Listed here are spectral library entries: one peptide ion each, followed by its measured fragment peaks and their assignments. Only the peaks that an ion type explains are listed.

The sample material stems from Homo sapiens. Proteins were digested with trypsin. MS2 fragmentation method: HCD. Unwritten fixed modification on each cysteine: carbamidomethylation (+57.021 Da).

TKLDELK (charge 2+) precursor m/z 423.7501
* 74.06 (13) "a1"
* 84.05 (17) "imm. E-H2O"
* 84.08 (39) "imm. K-NH3"
* 86.10 (50) "imm. L/I"
* 101.11 (3) "imm. K"
* 102.06 (7) "imm. E"
* 129.10 (100) "y1-H2O"
* 130.09 (21) "y1-NH3"
* 147.11 (31) "y1"
* 212.14 (5) "b2-H2O"
* 230.15 (10) "b2"
* 260.20 (15) "y2"
* 358.16 (11) "int(LDE)"
* 364.71 (4) "y6-NH3++"
* 371.23 (4) "y3-H2O"
* 373.23 (7) "y6++"
* 389.24 (4) "y3"
* 504.26 (7) "y4"
* 617.35 (25) "y5"
Estimated confidence: very strong, 99%

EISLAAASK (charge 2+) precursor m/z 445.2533
* 84.05 (14) "imm. E-H2O"
* 84.08 (27) "imm. K-NH3"
* 86.10 (100) "imm. L/I"
* 102.06 (15) "a1"
* 129.10 (27) "y1-H2O"
* 130.09 (12) "y1-NH3"
* 147.11 (21) "y1"
* 215.14 (32) "a2"
* 216.14 (4) "y2-H2O"
* 225.12 (3) "b2-H2O"
* 234.15 (15) "y2"
* 243.13 (5) "b2"
* 272.16 (3) "y6-NH3++"
* 305.18 (8) "y3"
* 312.16 (5) "b3-H2O"
* 343.20 (3) "int(SLAA)"
* 376.22 (11) "y4"
* 447.26 (22) "y5"
* 560.34 (4) "y6"
* 647.38 (13) "y7"
Estimated confidence: very strong, 99%

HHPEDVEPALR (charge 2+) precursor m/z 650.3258
* 102.06 (2) "imm. E"
* 110.07 (40) "imm. H"
* 112.09 (2) "imm. R-NH3"
* 175.12 (11) "y1"
* 201.12 (3) "int(VE-CO)"
* 229.12 (2) "int(VE)"
* 235.12 (4) "int(HP)"
* 247.13 (17) "a2"
* 275.13 (81) "b2"
* 342.13 (2) "int(PED)"
* 439.27 (3) "y4-NH3"
* 456.29 (13) "y4"
* 513.27 (7) "y9++"
* 570.24 (2) "int(PEDVE)"
* 572.79 (17) "y10-H2O++"
* 581.80 (15) "y10++"
* 585.33 (2) "y5"
* 641.32 (1) "precursor-H2O++"
* 641.82 (2) "precursor-H2O++ M+1"
* 684.41 (12) "y6"
* 799.43 (6) "y7"
* 928.48 (4) "y8"
* 1008.50 (2) "y9-NH3"
* 1025.53 (100) "y9"
Estimated confidence: very strong, 99%